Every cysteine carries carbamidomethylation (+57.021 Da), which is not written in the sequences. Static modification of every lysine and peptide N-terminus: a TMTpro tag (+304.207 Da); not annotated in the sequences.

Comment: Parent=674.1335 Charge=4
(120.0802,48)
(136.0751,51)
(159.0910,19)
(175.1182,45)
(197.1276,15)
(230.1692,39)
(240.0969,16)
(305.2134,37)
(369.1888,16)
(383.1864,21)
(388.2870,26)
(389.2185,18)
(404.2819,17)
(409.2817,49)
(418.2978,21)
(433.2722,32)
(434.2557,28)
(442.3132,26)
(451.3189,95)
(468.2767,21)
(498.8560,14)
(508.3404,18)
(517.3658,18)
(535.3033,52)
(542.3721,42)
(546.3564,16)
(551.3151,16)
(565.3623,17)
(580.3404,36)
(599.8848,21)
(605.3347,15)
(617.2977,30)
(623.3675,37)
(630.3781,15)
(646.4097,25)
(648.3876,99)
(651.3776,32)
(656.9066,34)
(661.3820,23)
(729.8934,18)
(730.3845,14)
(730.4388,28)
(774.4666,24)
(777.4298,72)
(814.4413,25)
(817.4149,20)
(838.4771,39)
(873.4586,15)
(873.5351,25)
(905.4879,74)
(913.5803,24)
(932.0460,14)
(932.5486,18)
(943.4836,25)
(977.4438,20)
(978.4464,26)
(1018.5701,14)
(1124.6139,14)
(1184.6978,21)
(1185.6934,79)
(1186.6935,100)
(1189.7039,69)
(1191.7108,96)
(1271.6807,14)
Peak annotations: y1 (451.32), y2(2+) (442.31), y3(2+) (498.86), y4(2+) (542.37), y5(2+) (599.88), y6(2+) (656.91), y7(2+) (730.44), y9(2+) (838.48), b1 (434.26), b2 (535.30), b3 (648.39), b4 (777.43), b5 (905.49), b6 (1018.57), b3-H2O (630.38), imm. F (120.08), intact tag (305.21)
Peptide: ETLEQLSEFNDSLKK, probability 99%
Calculated monoisotopic mass: 2692.5105 Da
Share of listed intensity explained: 35%
Bonds covered: 13 of 14
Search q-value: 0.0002
Protein's organism: Homo sapiens
Residues whose order the peaks leave open: S7-E8

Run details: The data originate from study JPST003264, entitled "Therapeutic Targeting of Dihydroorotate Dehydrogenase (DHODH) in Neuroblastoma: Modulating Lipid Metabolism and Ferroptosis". The sample was prepared from Homo sapiens. Experimental condition: strain: SK-N-BE(2)C; material: cells; medium: DMEM with 10% fetal bovine serum; mixed conditions: Regorafenib vs DMSO vehicle, DHODH shRNA knockdown vs LacZ control; fraction: fraction 7. The protease used was trypsin. MS/MS on Orbitrap Fusion Lumos, fragmentation by HCD.